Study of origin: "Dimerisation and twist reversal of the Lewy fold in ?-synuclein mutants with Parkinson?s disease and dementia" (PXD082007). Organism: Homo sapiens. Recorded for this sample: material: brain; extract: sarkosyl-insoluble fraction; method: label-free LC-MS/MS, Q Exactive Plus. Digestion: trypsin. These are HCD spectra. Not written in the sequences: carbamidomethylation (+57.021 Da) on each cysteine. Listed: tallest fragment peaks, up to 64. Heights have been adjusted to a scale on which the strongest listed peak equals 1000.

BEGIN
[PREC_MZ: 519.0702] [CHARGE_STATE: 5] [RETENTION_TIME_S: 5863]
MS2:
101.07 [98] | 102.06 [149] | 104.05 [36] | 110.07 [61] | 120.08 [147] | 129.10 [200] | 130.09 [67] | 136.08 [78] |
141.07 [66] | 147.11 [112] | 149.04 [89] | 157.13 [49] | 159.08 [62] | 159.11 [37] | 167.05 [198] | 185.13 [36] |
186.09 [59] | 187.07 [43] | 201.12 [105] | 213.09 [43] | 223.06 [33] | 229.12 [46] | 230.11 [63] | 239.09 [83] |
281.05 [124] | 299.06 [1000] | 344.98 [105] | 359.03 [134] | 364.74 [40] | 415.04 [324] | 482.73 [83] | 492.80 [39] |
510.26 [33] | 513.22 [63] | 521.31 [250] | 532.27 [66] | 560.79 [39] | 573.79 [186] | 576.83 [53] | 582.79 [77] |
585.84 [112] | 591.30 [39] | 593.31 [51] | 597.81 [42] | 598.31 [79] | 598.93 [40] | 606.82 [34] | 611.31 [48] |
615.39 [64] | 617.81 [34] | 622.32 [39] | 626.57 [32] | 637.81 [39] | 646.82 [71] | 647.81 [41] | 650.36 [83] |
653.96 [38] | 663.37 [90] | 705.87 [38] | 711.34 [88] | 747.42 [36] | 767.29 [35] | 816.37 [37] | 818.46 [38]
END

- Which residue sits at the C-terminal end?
  Lysine, K.

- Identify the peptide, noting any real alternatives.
  ADLDHQRQVTQEEGQQLARQLK
Chance of being right: 0.99

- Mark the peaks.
  immonium Q at 101.07, immonium E at 102.06, immonium H at 110.07, y1-H2O+ at 129.10, y1-NH3+ at 130.09, y1+ at 147.11, a2+ at 159.08, b2+ at 187.07, y6++ at 364.74, b8++ at 482.73, y8++ at 492.80, y9++ at 521.31, b9++ at 532.27, b10-H2O++ at 573.79, y10-H2O++ at 576.83, b10++ at 582.79, y10++ at 585.84, y5+ at 615.39, b11-H2O++ at 637.81, b11++ at 646.82, y11++ at 650.36, y12-NH3++ at 705.87, b12++ at 711.34

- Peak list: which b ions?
  b2, b8, b9, b10, b11 and b12.

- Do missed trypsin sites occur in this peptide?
  2 left uncut: after R7 and R19.

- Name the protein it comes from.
  Ras-related protein R-Ras2 (RRAS2, P62070), residues 129 to 150.

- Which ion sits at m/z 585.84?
  The peak at m/z 585.84 belongs to y10++, i.e. the last 10 residues (EGQQLARQLK), charge 2+.